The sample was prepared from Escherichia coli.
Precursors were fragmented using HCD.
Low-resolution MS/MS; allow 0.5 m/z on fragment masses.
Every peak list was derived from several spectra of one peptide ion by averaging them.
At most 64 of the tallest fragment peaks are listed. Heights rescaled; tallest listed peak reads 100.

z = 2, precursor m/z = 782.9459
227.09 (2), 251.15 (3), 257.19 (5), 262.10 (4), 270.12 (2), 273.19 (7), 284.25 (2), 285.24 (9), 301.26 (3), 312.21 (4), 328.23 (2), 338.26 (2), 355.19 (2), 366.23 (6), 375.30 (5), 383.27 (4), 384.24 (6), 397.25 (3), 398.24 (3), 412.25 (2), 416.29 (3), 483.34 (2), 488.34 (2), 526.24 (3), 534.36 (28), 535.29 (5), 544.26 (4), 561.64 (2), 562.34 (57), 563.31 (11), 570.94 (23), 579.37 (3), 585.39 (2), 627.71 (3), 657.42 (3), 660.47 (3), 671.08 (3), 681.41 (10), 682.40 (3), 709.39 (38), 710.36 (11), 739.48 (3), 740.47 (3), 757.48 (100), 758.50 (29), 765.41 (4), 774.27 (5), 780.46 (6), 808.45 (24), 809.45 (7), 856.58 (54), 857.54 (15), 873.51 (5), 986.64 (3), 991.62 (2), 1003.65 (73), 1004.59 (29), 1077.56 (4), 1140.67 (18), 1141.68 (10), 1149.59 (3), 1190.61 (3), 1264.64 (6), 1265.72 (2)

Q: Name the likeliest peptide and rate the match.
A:
#1 Q(-17.03)ISLHFVPTAILSR	high, 99%

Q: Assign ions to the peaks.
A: 262.10 = y2, 284.25 = a3, 312.21 = b3, 375.30 = y3, 397.25 = a4, 488.34 = y4, 534.36 = a5, 544.26 = b5-H2O, 562.34 = b5, 563.31 = b5 isotope, 570.94 = y10(2+), 660.47 = y6, 671.08 = y12(2+), 681.41 = a6, 709.39 = b6, 710.36 = b6 isotope, 739.48 = y7-H2O, 740.47 = y7-NH3, 757.48 = y7, 758.50 = y7 isotope, 780.46 = a7, 808.45 = b7, 809.45 = b7 isotope, 856.58 = y8, 857.54 = y8 isotope, 986.64 = y9-NH3, 1003.65 = y9, 1004.59 = y9 isotope, 1077.56 = b10, 1140.67 = y10, 1141.68 = y10 isotope, 1190.61 = b11